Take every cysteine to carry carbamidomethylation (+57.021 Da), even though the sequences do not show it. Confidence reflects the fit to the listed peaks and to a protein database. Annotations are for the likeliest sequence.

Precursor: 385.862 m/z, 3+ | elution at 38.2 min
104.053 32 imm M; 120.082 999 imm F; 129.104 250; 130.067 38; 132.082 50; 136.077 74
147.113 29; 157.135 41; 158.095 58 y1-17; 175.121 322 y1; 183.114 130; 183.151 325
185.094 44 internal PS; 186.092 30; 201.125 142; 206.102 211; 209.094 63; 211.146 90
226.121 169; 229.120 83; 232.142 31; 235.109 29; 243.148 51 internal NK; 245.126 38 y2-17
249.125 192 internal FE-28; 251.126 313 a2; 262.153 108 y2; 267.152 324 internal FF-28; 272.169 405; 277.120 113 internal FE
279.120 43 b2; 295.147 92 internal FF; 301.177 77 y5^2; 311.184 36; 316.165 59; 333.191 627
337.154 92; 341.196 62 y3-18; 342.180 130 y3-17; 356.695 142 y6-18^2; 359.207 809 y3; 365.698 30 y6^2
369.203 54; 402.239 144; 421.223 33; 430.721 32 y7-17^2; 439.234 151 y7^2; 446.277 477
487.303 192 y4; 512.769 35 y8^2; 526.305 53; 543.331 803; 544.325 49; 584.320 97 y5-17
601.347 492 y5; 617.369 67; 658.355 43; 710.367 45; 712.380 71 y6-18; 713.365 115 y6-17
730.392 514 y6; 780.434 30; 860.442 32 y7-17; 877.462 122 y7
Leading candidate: MFFENKPSR
Assignment confidence: 0.99
Next best: none close
Explained intensity: 55% | Bonds covered: 8 of 8

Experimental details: The protein sample was treated with trypsin for digestion. These are HCD spectra acquired on Orbitrap Fusion Lumos.